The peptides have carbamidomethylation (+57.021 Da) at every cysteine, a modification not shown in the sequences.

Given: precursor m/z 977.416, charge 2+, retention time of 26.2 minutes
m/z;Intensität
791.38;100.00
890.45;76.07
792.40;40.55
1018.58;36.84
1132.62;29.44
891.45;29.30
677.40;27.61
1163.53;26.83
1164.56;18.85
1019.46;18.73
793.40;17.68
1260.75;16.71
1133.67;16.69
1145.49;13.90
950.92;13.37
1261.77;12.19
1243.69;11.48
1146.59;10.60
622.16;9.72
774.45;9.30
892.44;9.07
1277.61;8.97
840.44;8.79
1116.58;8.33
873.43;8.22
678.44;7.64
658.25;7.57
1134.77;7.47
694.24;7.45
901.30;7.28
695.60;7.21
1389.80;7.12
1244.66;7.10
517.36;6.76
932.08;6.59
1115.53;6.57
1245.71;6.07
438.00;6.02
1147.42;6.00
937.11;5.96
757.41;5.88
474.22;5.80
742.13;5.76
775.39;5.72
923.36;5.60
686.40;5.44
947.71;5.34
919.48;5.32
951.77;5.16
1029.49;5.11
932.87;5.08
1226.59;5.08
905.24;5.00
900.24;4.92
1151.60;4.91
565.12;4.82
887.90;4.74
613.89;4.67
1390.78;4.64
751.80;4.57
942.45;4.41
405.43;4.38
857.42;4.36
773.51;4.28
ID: [Formyl]-SCCEEQNKVNCLQTR
Match confidence: moderate
Runners-up: S[Formyl]CCEEQNKVNCLQTR - very low
Positional isomers that this scan does not fully resolve.
Protein's organism: Homo sapiens
Measured neutral mass: 1952.817 Da
Identified fragments, assuming the first: y6 (791.38), y7 (890.45), y6 13C (792.40), y8 (1018.58), y9 (1132.62), y7 13C (891.45), y5 (677.40), b9 (1163.53), b9 13C (1164.56), y8 13C (1019.46), y10 (1260.75), y9 13C (1133.67), b9-H2O (1145.49), y10 13C (1261.77), y10-NH3 (1243.69), b9-H2O 13C (1146.59), y6-NH3 (774.45), b10 (1277.61), y7-NH3 (873.43), y5 13C (678.44), b5 (694.24), y11 (1389.80), y10-NH3 13C (1244.66), y4 (517.36), y9-NH3 (1115.53), y6-NH3 13C (775.39), b4 (565.12), y11 13C (1390.78), y6-H2O (773.51)

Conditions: The material is from Homo sapiens. Plasma proteomics of human participants challenged with wild-type toxigenic or toxin-negative Salmonella Typhi, compared with uninfected baseline samples. The study asks which host proteins are released in response to typhoid toxin during bacteraemia. Digest: trypsin. Spectra from LTQ Orbitrap Elite, fragmentation method CID. Fragment m/z values are accurate only to about 0.5.